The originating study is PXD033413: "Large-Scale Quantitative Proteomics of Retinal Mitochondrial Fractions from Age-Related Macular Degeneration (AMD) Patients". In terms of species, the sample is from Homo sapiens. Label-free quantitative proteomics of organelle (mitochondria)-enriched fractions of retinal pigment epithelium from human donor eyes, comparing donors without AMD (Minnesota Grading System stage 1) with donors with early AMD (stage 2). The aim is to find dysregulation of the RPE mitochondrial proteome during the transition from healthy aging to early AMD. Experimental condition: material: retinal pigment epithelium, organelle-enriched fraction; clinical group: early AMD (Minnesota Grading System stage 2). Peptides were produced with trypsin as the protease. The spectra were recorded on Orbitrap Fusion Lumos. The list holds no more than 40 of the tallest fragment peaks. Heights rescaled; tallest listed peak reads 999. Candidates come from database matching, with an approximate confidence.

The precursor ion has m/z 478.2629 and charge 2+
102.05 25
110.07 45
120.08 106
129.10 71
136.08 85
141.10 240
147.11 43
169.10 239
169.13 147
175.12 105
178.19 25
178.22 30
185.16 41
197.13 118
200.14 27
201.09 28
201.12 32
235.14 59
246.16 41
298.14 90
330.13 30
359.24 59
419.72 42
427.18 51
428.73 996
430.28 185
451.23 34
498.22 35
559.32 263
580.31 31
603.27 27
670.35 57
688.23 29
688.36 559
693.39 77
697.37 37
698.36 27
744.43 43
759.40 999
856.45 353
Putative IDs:
- VPAEEALAR	99%
Mods: none; Matched intensity: 84%; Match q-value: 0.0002; Protein match: Retinol-binding protein 3 (RBP3, P10745); Observed mass: 954.511 Da; Specificity: one end was not made by the enzyme; Stretches of unproven order: none
Assignments: 759.40 [y7], 428.73 [y8++], 688.36 [y6], 856.45 [y8], 559.32 [y5], 141.10 [internal PA-CO], 169.10 [internal PA], 430.28 [y4], 169.13 [a2], 197.13 [b2], 175.12 [y1], 298.14 [internal PAE], 359.24 [y3], 670.35 [y6-H2O], 427.18 [internal PAEE], 419.72 [y8-H2O++], 246.16 [y2], 498.22 [internal PAEEA], 330.13 [internal AEE], 201.09 [internal AE], 102.05 [immonium E]